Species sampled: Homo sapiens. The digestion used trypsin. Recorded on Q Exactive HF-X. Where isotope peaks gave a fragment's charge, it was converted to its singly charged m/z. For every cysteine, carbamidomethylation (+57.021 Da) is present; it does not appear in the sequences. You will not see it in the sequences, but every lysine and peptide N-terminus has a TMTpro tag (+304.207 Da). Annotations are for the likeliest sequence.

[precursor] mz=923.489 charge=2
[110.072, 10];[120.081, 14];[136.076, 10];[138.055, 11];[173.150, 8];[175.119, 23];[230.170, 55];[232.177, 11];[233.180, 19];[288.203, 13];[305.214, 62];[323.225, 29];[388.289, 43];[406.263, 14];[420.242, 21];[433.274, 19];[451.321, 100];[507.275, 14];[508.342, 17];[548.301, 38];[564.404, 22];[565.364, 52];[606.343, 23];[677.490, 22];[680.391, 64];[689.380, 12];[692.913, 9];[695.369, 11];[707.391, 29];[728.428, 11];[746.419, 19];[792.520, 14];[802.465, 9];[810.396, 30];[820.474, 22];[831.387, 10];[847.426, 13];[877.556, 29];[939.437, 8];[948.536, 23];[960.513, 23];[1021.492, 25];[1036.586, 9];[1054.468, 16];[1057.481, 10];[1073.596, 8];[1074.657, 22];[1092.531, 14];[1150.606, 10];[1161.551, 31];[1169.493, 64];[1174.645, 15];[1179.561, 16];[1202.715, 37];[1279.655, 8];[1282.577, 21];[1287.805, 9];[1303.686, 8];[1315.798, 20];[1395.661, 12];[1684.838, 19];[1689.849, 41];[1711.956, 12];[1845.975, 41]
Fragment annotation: y1+ at 451.32 | y2+ at 564.40 | y3+ at 677.49 | y4+ at 792.52 | y6+ at 1036.59 | b1+ at 433.27 | b2+ at 548.30 | b3+ at 695.37 | b4+ at 810.40 | b5+ at 939.44 | b6+ at 1054.47 | b7+ at 1169.49 | b8+ at 1282.58 | b9+ at 1395.66 | precursor+ at 1845.98 | immonium F at 120.08 | whole tag at 305.21
Rank 1: QDFDEDDILK
Est. probability: 99%
Modifications: only the fixed ones
Elemental formula: C69[13C]14H130N14[15N]4O28
Monoisotopic mass: 1844.9653 Da
Explained intensity: 35%
Bonds covered: 9 of 9
From protein: Eukaryotic translation initiation factor 5B (EIF5B, O60841)
Organism: Homo sapiens